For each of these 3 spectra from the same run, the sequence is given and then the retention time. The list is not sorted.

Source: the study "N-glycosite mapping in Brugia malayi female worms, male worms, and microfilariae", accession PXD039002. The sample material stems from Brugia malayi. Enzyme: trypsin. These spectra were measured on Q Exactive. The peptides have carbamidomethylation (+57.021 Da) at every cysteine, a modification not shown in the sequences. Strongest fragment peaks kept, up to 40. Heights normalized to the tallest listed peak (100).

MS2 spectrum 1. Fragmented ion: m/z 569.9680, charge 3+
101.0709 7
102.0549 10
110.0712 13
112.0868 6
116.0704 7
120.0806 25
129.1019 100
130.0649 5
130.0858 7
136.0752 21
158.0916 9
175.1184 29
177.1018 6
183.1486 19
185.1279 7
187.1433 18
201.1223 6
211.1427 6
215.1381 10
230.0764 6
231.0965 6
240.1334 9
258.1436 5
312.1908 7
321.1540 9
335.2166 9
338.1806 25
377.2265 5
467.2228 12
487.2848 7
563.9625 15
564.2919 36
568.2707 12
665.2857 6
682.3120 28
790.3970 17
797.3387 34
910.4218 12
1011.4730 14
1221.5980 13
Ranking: {"KTEKPITLDNTEYR": 0.98}
Marked peaks:
101.0709 7 none
102.0549 10 imm. E
110.0712 13 none
112.0868 6 imm. R-NH3
116.0704 7 none
120.0806 25 none
129.1019 100 none
130.0649 5 none
130.0858 7 none
136.0752 21 imm. Y
158.0916 9 y1-NH3
175.1184 29 y1
177.1018 6 none
183.1486 19 int PI-CO
185.1279 7 none
187.1433 18 int IT-CO
201.1223 6 none
211.1427 6 int PI
215.1381 10 int IT
230.0764 6 int DN
231.0965 6 int TE
240.1334 9 int EK-H2O
258.1436 5 int EK
312.1908 7 int PIT
321.1540 9 y2-NH3
335.2166 9 none
338.1806 25 y2
377.2265 5 none
467.2228 12 y3
487.2848 7 b4
563.9625 15 parent-H2O+++
564.2919 36 parent-NH3+++
568.2707 12 y4
665.2857 6 y5-NH3
682.3120 28 y5
790.3970 17 y13++
797.3387 34 y6
910.4218 12 y7
1011.4730 14 y8
1221.5980 13 y10
Recorded at 145.6 min

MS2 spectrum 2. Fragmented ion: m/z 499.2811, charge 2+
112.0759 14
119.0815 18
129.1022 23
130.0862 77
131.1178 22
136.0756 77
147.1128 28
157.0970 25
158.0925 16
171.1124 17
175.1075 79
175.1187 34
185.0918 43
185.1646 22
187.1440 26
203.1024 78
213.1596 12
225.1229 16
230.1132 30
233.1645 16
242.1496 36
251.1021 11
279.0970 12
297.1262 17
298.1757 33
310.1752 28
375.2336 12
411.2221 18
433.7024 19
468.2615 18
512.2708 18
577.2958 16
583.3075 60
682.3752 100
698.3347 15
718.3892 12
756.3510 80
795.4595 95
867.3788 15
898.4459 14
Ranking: {"TTIVATTYK": 0.99}
Marked peaks:
112.0759 14 none
119.0815 18 none
129.1022 23 y1-H2O
130.0862 77 y1-NH3
131.1178 22 none
136.0756 77 imm. Y
147.1128 28 y1
157.0970 25 none
158.0925 16 none
171.1124 17 int VA
175.1075 79 a2
175.1187 34 none
185.0918 43 b2-H2O
185.1646 22 int IV-CO
187.1440 26 none
203.1024 78 b2
213.1596 12 int IV
225.1229 16 none
230.1132 30 none
233.1645 16 none
242.1496 36 none
251.1021 11 none
279.0970 12 none
297.1262 17 none
298.1757 33 b3-H2O
310.1752 28 y2
375.2336 12 none
411.2221 18 y3
433.7024 19 none
468.2615 18 none
512.2708 18 y4
577.2958 16 none
583.3075 60 y5
682.3752 100 y6
698.3347 15 none
718.3892 12 none
756.3510 80 none
795.4595 95 y7
867.3788 15 none
898.4459 14 none
Recorded at 110.1 min

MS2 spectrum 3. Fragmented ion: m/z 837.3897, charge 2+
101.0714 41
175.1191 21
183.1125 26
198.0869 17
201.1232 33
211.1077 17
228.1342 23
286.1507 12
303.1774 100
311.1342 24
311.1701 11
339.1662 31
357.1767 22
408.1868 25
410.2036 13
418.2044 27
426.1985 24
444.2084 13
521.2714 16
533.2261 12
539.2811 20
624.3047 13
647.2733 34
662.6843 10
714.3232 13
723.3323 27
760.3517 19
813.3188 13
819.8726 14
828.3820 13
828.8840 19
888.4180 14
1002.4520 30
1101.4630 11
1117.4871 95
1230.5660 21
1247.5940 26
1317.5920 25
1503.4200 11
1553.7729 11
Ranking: {"EVQSLN[Deamidated]NQLNDDQR": 0.95}
Marked peaks:
101.0714 41 imm. Q
175.1191 21 y1
183.1125 26 none
198.0869 17 none
201.1232 33 a2
211.1077 17 b2-H2O
228.1342 23 int VQ
286.1507 12 y2-NH3
303.1774 100 y2
311.1342 24 none
311.1701 11 none
339.1662 31 b3-H2O
357.1767 22 b3
408.1868 25 none
410.2036 13 none
418.2044 27 y3
426.1985 24 b4-H2O
444.2084 13 b4
521.2714 16 none
533.2261 12 y4
539.2811 20 b5-H2O
624.3047 13 none
647.2733 34 y5
662.6843 10 none
714.3232 13 y12-H2O++
723.3323 27 y12++
760.3517 19 y6
813.3188 13 none
819.8726 14 none
828.3820 13 parent-H2O++
828.8840 19 parent-NH3++
888.4180 14 y7
1002.4520 30 y8
1101.4630 11 none
1117.4871 95 y9
1230.5660 21 y10
1247.5940 26 none
1317.5920 25 y11
1503.4200 11 none
1553.7729 11 none
Recorded at 97.6 min